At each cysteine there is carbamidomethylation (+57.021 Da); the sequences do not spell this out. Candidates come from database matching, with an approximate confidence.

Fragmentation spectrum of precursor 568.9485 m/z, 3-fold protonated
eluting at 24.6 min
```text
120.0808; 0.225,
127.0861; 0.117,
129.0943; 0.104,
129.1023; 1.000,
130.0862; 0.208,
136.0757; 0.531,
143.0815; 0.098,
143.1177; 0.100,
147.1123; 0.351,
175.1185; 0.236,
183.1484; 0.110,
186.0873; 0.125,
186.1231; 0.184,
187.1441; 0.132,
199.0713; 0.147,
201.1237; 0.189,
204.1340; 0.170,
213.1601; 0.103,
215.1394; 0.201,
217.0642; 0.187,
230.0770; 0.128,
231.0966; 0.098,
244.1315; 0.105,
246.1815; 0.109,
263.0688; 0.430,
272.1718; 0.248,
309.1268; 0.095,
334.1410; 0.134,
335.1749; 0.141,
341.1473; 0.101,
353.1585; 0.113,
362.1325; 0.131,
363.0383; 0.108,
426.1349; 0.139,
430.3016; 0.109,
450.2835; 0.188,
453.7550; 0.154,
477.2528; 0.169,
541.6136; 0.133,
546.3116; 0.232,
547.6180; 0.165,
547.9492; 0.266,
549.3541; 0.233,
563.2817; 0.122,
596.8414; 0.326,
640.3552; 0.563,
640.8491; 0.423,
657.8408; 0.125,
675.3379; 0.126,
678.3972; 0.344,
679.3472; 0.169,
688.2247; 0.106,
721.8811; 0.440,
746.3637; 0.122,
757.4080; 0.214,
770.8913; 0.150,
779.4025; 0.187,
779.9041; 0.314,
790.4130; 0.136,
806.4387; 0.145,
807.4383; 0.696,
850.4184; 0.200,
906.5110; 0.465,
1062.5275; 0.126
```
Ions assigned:
- y1, 147.1123
- y3, 450.2835
- y4, 549.3541
- y5, 678.3972
- y6, 807.4383
- y7, 906.5110
- y7^2, 453.7550
- y9^2, 546.3116
- y10^2, 596.8414
- y11^2, 640.3552
- y12^2, 721.8811
- y13^2, 779.4025
- b2, 263.0688
- b3, 426.1349
- y1-H2O, 129.1023
- y1-NH3, 130.0862
- y6-NH3, 790.4130
- y13-NH3^2, 770.8913
- b2-CH4SO, 199.0713
- precursor-CH4SO^3, 547.6180
- precursor-NH3^3, 563.2817
- internal-GK, 186.1231
- F immonium, 120.0808
- Y immonium, 136.0757
- precursor-CH4SO^3 13C, 547.9492
- y13^2 13C, 779.9041
Peptide candidates:
  M[Oxidation]DYSTGKVEEVFRK	99%
Modified residues: oxidation on M1 | Elemental formula: C74H117N19O25S | Monoisotopic mass: 1703.8189 Da | Mass error: +2.8 ppm | Share of listed intensity explained: 60% | Bonds covered: 11 of 13 | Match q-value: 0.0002 | Neutral mass: 1703.824 Da | Order taken from the database: G6-K7, F12-R13

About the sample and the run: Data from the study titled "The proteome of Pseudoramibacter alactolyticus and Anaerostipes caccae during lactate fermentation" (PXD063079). The study covers Anaerostipes caccae and Pseudoramibacter alactolyticus. Sample details: material: cells; time: mid-exponential phase. Enzyme: trypsin. Instrument: Q Exactive, HCD.